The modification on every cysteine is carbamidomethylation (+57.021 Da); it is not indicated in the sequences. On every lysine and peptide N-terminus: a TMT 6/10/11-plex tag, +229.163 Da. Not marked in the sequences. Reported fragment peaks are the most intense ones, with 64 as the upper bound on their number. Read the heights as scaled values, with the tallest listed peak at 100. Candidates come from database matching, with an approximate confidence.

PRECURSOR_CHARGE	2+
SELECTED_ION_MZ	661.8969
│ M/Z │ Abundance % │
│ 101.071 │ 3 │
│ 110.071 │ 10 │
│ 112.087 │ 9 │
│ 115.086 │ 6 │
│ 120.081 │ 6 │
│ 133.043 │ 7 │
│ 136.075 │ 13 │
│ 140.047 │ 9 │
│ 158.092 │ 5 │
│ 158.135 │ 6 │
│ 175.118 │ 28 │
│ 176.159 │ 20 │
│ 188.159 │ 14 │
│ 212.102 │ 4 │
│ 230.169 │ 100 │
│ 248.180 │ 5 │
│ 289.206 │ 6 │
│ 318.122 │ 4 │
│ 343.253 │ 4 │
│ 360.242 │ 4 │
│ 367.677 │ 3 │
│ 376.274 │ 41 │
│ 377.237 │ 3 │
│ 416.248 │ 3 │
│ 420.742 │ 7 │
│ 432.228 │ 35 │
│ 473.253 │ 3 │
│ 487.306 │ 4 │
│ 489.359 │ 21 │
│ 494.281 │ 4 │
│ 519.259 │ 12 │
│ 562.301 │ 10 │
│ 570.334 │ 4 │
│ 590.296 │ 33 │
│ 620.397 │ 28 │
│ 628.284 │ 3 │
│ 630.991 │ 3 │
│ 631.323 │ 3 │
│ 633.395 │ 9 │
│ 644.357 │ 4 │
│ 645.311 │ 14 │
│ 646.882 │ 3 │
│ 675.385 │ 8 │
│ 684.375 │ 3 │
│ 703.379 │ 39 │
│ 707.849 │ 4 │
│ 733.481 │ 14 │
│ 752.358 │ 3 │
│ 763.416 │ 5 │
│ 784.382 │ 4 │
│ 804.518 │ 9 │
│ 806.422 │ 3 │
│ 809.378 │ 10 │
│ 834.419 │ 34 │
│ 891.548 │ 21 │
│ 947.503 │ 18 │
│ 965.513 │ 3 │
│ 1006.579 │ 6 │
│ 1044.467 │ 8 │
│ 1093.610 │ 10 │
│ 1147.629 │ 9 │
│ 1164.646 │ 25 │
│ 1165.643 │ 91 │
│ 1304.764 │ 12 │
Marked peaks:
y1 +K	376.274
y2 +L	489.359
y3 +M	620.397
y4 +I	733.481
y5 +A	804.518
y6 +S	891.548
y7 +D	1006.579
b2 +SD	432.228
b3 +S	519.259
b4 +A	590.296
b5 +I	703.379
b6 +M	834.419
b7 +L	947.503
a1	289.206
a4	562.301
a5	675.385
a6	806.422
cleaved tag	230.169
Ranking:
- SDSAIMLK - high, 90%
Elemental formula: C52[13C]8H105N11[15N]2O17S
Theoretical neutral mass: 1321.7681 Da
Error: +8.4 ppm
Matched intensity: 51%
Bond coverage: 7 of 7
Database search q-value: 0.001

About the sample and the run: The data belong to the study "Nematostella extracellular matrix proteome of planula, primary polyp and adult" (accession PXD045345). The material is from Nematostella vectensis. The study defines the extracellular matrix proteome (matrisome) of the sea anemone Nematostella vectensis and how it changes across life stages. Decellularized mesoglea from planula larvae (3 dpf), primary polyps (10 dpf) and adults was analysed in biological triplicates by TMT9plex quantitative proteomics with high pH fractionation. Sample details: material: decellularized mesoglea (extracellular matrix). enzyme=trypsin. Run on Q Exactive.